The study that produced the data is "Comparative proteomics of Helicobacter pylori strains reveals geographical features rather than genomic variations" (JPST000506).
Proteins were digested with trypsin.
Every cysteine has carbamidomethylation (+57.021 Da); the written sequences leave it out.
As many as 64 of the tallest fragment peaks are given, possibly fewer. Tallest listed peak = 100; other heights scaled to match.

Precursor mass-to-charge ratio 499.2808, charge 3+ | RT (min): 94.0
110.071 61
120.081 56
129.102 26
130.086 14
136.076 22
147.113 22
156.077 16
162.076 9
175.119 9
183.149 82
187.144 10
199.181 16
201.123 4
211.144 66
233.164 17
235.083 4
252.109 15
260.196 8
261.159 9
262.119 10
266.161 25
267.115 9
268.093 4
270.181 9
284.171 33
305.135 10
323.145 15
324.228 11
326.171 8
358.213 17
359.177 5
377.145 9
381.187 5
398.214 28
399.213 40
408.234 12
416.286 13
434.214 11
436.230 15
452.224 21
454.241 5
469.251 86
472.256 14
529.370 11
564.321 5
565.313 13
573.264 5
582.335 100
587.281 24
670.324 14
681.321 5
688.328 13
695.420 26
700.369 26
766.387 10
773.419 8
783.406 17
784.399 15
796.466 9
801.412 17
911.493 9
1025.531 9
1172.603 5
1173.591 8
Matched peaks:
- 147.113: y1+ +K
- 284.171: y2+ +H
- 398.214: y3+ +N
- 469.251: y4+ +A
- 582.335: y5+ +I
- 695.420: y6+ +L
- 796.466: y7+ +T
- 911.493: y8+ +D
- 1025.531: y9+ +N
- 1172.603: y10+ +F
- 211.144: b2+ +LP
- 324.228: b3+ +L
- 700.369: b6+ +FND
- 801.412: b7+ +T
- 129.102: y1-H2O+
- 130.086: y1-NH3+
- 266.161: y2-H2O+
- 381.187: y3-NH3+
- 452.224: y4-NH3+
- 565.313: y5-NH3+
- 783.406: b7-H2O+
- 183.149: a2+
- 773.419: a7+
- 233.164: int(LF-CO)
- 252.109: int(NH)
- 261.159: int(LF)
- 262.119: int(FN)
- 323.145: int(ANH)
- 358.213: int(PLF)
- 377.145: int(FND)
- 436.230: int(IANH)
- 472.256: int(PLFN)
- 587.281: int(PLFND)
- 688.328: int(PLFNDT)
- 110.071: Imm-H
- 120.081: Imm-F
Top candidate: LPLFNDTLIANHK - confident
Chemical formula: C69H110N18O19
Theoretical neutral mass: 1494.8195 Da
Precursor mass error: +0.7 ppm
Share of listed intensity explained: 76%
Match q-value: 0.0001
Source protein: RNA polymerase sigma factor RpoD (rpoD, P55993)
Species: Helicobacter pylori
Measured neutral mass: 1494.821 Da
Residues the ladder does not order: L1-P2